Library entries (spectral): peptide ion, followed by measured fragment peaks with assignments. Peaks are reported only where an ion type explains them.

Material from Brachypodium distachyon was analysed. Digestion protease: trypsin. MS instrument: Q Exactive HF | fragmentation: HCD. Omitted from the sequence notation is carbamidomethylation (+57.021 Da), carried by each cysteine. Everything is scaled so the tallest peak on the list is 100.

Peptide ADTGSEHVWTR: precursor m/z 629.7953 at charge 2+
110.072	33	imm H
158.092	25	y1-NH3
159.077	23	a2
175.119	100	y1
187.072	24	b2
276.167	20	y2
462.247	52	y3
486.234	20	y8^2
536.763	48	y9^2
561.316	35	y4
971.473	27	y8
Conf.: 99%